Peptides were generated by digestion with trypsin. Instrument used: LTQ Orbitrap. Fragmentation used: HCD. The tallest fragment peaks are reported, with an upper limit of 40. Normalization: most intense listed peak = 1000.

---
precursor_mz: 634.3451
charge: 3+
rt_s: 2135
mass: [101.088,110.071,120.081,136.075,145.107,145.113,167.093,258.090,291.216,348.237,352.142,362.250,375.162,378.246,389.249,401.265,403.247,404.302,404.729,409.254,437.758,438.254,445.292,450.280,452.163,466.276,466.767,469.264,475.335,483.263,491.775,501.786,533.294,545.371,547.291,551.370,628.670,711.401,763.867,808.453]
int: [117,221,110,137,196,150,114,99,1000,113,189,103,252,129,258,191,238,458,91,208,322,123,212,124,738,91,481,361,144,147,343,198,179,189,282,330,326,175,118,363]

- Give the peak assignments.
  291.216 -> y1; 404.302 -> y2; 551.370 -> y3; 711.401 -> y4; 808.453 -> y5; 404.729 -> y5++; 545.371 -> b3; 403.247 -> b5++; 483.263 -> b6++; 547.291 -> b7++; 628.670 -> precursor-NH3+++; 452.163 -> int(YC[+57.0215]Q); 120.081 -> imm F; 136.075 -> imm Y

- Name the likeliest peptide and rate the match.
  [+144.1021]-AGK[+144.1021]PYC[+57.0215]QPC[+57.0215]FLK[+144.1021]
Confidence: 0.99
Next best: none close

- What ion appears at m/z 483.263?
  Ion b6++ is the peak at m/z 483.263: the first 6 residues (AGKPYC), charge 2+.

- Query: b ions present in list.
  b3, b5, b6 and b7.

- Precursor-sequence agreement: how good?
  m/z calculated: 634.3428. Resulting error: +3.7 ppm.